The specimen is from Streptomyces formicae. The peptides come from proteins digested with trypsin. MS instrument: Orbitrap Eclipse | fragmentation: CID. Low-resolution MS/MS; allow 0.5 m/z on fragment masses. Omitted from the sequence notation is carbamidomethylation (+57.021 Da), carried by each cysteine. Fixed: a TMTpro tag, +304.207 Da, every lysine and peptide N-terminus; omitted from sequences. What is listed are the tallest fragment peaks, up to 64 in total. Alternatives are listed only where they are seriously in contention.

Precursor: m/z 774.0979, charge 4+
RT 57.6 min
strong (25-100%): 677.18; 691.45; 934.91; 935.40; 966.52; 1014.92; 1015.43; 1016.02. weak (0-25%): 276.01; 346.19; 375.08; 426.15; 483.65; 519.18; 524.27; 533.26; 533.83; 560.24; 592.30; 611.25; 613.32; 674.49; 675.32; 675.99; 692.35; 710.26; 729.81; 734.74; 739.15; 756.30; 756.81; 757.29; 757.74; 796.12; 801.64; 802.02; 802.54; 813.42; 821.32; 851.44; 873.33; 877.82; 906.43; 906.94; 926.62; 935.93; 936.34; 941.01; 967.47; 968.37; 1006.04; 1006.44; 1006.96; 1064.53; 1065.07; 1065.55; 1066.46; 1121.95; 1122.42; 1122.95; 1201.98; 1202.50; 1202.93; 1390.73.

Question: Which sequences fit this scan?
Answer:
#1 TEGVCDVCGGELYQREDDSEDTVR (confidence 0.99)

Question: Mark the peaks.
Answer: 375.08 [y3], 821.32 [y7], 611.25 [y10²⁺], 675.32 [y11²⁺], 756.81 [y12²⁺], 813.42 [y13²⁺], 877.82 [y14²⁺], 906.43 [y15²⁺], 934.91 [y16²⁺], 677.18 [y17³⁺], 1064.53 [y18²⁺], 710.26 [y18³⁺], 1122.42 [y19²⁺], 1201.98 [y20²⁺], 802.02 [y20³⁺], 592.30 [b3], 691.45 [b4], 851.44 [b5], 966.52 [b6], 613.32 [b8²⁺], 533.26 [y9²⁺ or b7²⁺], 1014.92 [y17²⁺ or b15²⁺], 1065.55 [b7 or y9], 692.35 [b4 iso1], 967.47 [b6 iso1]

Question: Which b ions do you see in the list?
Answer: b3, b4, b5, b6 and b8.

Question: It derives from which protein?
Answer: Adenylate kinase (adk, A0A291QEC6), residues 147 to 170.

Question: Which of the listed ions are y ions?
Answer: y3, y7, y10, y11, y12, y13, y14, y15, y16, y17, y18, y19 and y20.